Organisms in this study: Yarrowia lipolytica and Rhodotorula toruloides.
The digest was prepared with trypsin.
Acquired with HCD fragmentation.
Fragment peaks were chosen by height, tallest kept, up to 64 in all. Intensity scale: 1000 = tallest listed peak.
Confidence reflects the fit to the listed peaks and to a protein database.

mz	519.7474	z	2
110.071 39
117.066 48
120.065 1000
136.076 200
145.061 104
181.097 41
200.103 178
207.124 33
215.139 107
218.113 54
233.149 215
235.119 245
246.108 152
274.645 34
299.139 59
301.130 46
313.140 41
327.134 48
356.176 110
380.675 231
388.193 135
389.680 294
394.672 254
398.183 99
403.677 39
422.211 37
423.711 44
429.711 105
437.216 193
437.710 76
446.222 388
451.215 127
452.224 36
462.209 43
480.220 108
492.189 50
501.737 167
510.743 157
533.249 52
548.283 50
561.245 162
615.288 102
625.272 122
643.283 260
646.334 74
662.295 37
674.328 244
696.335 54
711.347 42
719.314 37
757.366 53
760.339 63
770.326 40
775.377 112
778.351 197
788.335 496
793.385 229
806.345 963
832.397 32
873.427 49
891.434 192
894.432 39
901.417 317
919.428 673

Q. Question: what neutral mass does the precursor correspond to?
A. In daltons, 1037.480, from (m/z − 1.00728) × 2.

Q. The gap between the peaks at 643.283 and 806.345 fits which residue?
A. Observed 163.062, residue mass 163.063, matched to tyrosine (Y).

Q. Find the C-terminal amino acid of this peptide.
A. T, that is, threonine.

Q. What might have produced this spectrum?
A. SGTPHYYLT
ID confidence: 99%

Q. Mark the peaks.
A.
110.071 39 [imm. H]
117.066 48 [a2]
120.065 1000 [y1]
136.076 200 [imm. Y]
145.061 104 [b2]
181.097 41 [unknown]
200.103 178 [unknown]
207.124 33 [internal-PH-CO]
215.139 107 [y2-H2O]
218.113 54 [a3]
233.149 215 [y2]
235.119 245 [internal-PH]
246.108 152 [b3]
274.645 34 [unknown]
299.139 59 [internal-YY-CO]
301.130 46 [internal-HY]
313.140 41 [b6-H2O(2+)]
327.134 48 [internal-YY]
356.176 110 [unknown]
380.675 231 [unknown]
388.193 135 [y6-H2O(2+)]
389.680 294 [unknown]
394.672 254 [b7-H2O(2+)]
398.183 99 [internal-PHY]
403.677 39 [b7(2+)]
422.211 37 [unknown]
423.711 44 [unknown]
429.711 105 [unknown]
437.216 193 [unknown]
437.710 76 [unknown]
446.222 388 [unknown]
451.215 127 [b8-H2O(2+)]
452.224 36 [a5]
462.209 43 [b5-H2O]
480.220 108 [b5]
492.189 50 [unknown]
501.737 167 [unknown]
510.743 157 [precursor-H2O(2+)]
533.249 52 [unknown]
548.283 50 [unknown]
561.245 162 [internal-PHYY]
615.288 102 [a6]
625.272 122 [b6-H2O]
643.283 260 [b6]
646.334 74 [unknown]
662.295 37 [unknown]
674.328 244 [internal-PHYYL]
696.335 54 [y5]
711.347 42 [unknown]
719.314 37 [unknown]
757.366 53 [unknown]
760.339 63 [unknown]
770.326 40 [unknown]
775.377 112 [y6-H2O]
778.351 197 [a7]
788.335 496 [b7-H2O]
793.385 229 [y6]
806.345 963 [b7]
832.397 32 [unknown]
873.427 49 [unknown]
891.434 192 [a8]
894.432 39 [y7]
901.417 317 [b8-H2O]
919.428 673 [b8]